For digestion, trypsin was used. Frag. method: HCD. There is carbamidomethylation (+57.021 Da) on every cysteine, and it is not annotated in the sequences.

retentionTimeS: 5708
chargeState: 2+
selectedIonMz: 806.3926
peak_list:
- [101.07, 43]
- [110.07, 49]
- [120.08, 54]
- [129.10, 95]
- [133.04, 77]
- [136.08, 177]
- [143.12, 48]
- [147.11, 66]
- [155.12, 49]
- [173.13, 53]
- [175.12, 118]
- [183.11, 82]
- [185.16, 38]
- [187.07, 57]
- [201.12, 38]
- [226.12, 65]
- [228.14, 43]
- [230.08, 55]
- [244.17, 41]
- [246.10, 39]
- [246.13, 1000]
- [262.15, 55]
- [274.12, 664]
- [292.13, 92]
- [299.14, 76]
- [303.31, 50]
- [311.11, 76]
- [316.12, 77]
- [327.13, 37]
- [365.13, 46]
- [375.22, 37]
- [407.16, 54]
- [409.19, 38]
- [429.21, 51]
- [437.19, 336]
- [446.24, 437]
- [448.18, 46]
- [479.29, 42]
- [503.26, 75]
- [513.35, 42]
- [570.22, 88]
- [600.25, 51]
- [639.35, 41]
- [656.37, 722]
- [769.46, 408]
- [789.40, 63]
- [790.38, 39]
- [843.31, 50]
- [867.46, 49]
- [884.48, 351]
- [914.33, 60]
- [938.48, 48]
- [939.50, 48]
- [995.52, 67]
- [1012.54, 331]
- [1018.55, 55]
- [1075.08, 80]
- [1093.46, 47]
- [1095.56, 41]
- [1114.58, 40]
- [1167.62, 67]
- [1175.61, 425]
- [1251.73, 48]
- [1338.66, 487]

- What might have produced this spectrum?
  CIYYQDLPLPSSR
Match confidence: almost certain, 99%

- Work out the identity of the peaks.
  imm(Q)	101.07
a1	133.04
imm(Y)	136.08
y1	175.12
a2	246.13
y2	262.15
b2	274.12
YY-CO internal	299.14
YY internal	327.13
YQD internal	407.16
a3	409.19
y4-NH3	429.21
b3	437.19
y4	446.24
YYQD internal	570.22
b4	600.25
y6-NH3	639.35
y6	656.37
y7	769.46
y8-NH3	867.46
y8	884.48
y9-NH3	995.52
y9	1012.54
y10	1175.61
y11	1338.66